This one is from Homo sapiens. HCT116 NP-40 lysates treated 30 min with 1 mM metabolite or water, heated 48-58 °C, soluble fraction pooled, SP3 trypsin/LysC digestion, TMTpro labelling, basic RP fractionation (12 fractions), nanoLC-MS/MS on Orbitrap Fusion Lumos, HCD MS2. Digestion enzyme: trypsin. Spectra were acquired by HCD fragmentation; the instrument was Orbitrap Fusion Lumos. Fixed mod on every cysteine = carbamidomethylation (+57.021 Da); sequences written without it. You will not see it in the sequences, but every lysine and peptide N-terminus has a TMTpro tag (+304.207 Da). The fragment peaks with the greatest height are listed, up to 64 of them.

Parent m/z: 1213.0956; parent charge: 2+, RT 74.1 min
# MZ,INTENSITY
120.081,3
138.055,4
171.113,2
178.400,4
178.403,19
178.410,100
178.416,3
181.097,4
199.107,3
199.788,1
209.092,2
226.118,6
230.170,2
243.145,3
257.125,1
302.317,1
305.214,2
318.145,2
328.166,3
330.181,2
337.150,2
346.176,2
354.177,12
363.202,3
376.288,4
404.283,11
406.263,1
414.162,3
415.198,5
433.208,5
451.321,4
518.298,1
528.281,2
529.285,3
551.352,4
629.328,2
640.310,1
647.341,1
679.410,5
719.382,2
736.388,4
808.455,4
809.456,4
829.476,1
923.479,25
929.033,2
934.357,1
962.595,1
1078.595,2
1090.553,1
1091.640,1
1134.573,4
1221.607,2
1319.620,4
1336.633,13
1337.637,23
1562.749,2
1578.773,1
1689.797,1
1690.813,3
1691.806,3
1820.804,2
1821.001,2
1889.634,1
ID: VFQEDPNSDPQQPTFSLTA (99%)
Elemental formula: C101[13C]7H162N24[15N]2O37
Calculated mass: 2424.1770 Da
Error: -0.1 ppm
Share of listed intensity explained: 33%
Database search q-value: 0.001
Protein: Probable cytosolic iron-sulfur protein assembly protein CIAO1 (CIAO1, O76071)
Precursor neutral mass: 2424.177 Da
Cleavage: one end was not made by the enzyme
Stretches of unproven order: P6-N7, P10-Q12, P13-A19
Labelled peaks: 923.48 b5+ | 1336.63 b9+ | 354.18 int(PQQ) | 404.28 b1+ | 679.41 b3+ | 433.21 int(PTFS) | 808.46 b4+ | 551.35 b2+ | 1134.57 b7+ | 736.39 y7+ | 376.29 a1+ | 414.16 int(DPNS) | 120.08 imm. F | 1691.81 b12+ 13C2 | 328.17 int(PTF-H2O) | 1690.81 b12+ 13C | 346.18 int(PTF) | 305.21 cleaved tag | 1221.61 b8+ | 1689.80 b12+ | 647.34 int(PTFSLT)